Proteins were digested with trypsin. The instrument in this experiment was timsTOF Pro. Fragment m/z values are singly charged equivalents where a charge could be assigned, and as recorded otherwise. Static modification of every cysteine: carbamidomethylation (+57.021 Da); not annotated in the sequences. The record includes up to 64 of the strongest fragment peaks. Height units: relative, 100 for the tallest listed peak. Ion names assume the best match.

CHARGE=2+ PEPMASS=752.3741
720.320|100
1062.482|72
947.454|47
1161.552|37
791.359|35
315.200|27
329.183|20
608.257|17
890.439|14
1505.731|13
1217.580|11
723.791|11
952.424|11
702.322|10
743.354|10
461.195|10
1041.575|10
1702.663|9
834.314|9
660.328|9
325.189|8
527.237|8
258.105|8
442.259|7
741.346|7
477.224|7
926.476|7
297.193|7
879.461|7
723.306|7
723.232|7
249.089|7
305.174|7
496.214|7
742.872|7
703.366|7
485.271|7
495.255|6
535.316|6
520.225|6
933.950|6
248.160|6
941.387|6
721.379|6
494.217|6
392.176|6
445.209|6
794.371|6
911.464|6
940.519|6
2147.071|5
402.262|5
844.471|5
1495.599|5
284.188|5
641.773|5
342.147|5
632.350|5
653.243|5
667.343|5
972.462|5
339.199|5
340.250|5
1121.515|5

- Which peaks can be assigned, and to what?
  {"248.16": "y2 +TK", "720.32": "y6", "791.36": "y7 +A", "890.44": "y8 +V", "947.45": "y9 +G", "1062.48": "y10 +D", "1161.55": "y11 +V", "442.26": "b5", "702.32": "y6-H2O", "325.19": "b4-H2O", "743.35": "parent-H2O^2+"}

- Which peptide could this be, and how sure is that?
  GTAIVDGVAPEDMTK
Assignment confidence: very high, 99%

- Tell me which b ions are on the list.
  b5.

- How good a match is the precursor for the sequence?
  +3.3 ppm, based on a calculated m/z of 752.3716.

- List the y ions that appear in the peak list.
  y2, y6, y7, y8, y9, y10 and y11.

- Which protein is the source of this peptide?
  Dynein regulatory complex subunit 4 (Gas8, Q60779), residues 14 to 28.